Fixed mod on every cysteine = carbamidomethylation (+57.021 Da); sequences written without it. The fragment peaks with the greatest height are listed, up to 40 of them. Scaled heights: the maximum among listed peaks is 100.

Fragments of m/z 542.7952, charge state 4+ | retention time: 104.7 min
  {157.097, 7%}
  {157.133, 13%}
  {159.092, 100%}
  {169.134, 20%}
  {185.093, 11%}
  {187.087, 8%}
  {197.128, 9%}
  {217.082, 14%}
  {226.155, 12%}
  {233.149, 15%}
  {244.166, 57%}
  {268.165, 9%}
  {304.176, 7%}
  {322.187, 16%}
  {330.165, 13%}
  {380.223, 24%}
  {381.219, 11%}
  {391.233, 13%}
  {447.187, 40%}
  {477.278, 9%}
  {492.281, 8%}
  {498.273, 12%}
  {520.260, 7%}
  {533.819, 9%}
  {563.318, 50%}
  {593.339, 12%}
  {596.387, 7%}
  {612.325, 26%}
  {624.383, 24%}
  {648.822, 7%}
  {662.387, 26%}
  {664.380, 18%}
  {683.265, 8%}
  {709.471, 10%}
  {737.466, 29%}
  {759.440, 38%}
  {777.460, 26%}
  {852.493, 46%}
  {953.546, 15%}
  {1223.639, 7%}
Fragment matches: PS-CO internal 157.097, a2 157.133, immonium W 159.092, PV-CO internal 169.134, PS internal 185.093, PV internal 197.128, y2-H2O 226.155, y2 244.166, PVA internal 268.165, b3-H2O 304.176, b3 322.187, y7++ 380.223, y3 391.233, PSFD internal 447.187, y4 492.281, y5 563.318, b11++ 612.325, y6 662.387, b6 664.380, y7 759.440, b7 777.460, b11 1223.639
Assignment: AIHKVDIPSFDWPVATFPK, 0.99
Elemental formula: C105H154N24O26 | Calculated mass: 2167.1466 Da | Precursor mass error: +2.3 ppm | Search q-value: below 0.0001 | Protein: (S)-3-amino-2-methylpropionate transaminase (NEMVEDRAFT_v1g227385, A7SPT6) | Location: 187-205 | Observed mass: 2167.152 Da | Order taken from the database: A1-H3, K4-D6, P8-D11, P18-K19

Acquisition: Species sampled: Nematostella vectensis. The peptides result from digestion with trypsin. The peptide ions were fragmented by HCD; the mass spectrometer was Q Exactive.